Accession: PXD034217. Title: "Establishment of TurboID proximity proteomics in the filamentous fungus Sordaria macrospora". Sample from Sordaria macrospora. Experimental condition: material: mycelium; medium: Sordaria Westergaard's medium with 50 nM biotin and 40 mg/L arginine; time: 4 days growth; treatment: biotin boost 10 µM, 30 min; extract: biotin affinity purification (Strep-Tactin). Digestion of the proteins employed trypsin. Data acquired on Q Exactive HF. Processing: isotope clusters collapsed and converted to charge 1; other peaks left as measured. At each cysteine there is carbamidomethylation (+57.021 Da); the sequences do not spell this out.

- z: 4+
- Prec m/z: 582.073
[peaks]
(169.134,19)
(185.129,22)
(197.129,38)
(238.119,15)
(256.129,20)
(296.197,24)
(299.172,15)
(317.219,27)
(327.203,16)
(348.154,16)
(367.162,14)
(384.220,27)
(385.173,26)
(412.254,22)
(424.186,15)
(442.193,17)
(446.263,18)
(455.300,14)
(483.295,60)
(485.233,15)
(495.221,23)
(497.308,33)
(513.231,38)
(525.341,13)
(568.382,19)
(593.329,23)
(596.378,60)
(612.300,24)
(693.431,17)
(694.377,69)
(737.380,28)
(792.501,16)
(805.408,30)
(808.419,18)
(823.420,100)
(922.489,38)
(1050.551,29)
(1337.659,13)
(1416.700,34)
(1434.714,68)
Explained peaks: y3 = 317.22, y4 = 446.26, y5 = 593.33, y6 = 694.38, y7 = 823.42, y8 = 922.49, y10 = 1050.55, y13 = 1337.66, y14 = 1434.71, b2 = 185.13, b6 = 497.31, b7 = 596.38, b8 = 693.43, b9 = 792.50, y7-H2O = 805.41, y14-H2O = 1416.70, y16-NH3++ = 808.42, a7 = 568.38, internal VP-CO = 169.13, internal VP = 197.13, internal PGT-H2O = 238.12, internal PGT = 256.13, internal VPV = 296.20, internal AAGV = 299.17, internal AIAA = 327.20, internal FEA = 348.15, internal PGTE = 385.17, internal PGTEG = 442.19, internal PGTEGA = 513.23
Likeliest peptide: LAIAAGVPVVPGTEGAVETFEAVK, almost certain
Molecular formula: C106H173N25O33
Monoisotopic mass: 2324.2628 Da
Bonds covered: 14 of 23
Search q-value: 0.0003
Measured neutral mass: 2324.263 Da